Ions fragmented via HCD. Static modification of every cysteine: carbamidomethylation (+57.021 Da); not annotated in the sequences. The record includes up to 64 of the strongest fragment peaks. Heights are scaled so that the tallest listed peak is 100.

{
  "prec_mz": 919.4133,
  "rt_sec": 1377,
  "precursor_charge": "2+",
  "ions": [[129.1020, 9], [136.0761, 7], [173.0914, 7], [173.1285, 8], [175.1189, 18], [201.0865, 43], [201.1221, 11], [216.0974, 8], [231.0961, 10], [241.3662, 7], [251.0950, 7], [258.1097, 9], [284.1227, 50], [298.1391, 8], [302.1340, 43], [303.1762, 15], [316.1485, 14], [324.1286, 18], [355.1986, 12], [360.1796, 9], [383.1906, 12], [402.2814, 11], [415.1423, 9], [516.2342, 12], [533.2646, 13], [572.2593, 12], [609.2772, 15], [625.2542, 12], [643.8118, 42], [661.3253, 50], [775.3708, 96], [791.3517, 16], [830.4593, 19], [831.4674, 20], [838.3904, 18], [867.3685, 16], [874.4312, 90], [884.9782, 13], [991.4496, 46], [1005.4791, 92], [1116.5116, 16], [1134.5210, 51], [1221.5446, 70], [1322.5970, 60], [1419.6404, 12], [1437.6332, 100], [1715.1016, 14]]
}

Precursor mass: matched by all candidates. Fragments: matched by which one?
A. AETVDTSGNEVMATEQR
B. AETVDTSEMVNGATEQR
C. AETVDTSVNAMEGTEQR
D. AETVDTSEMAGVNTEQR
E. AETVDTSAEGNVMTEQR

Answer: B (AETVDTSEMVNGATEQR). Matched b and y ion counts: 10 for A, 14 for B, 10 for C, 12 for D and 10 for E.

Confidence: secure
Peak assignments: 173.09 a2 | 173.13 int. TV-CO | 175.12 y1 | 201.09 b2 | 201.12 int. TV | 231.10 int. ET | 258.11 int. EQ | 284.12 b3-H2O | 298.14 int. TVD-H2O | 302.13 b3 | 303.18 y2 | 316.15 int. TVD | 383.19 b4-H2O | 516.23 b5 | 533.26 y4 | 661.33 y6 | 775.37 y7 | 874.43 y8 | 1005.48 y9 | 1116.51 y10-H2O | 1134.52 y10 | 1221.54 y11 | 1322.60 y12 | 1437.63 y13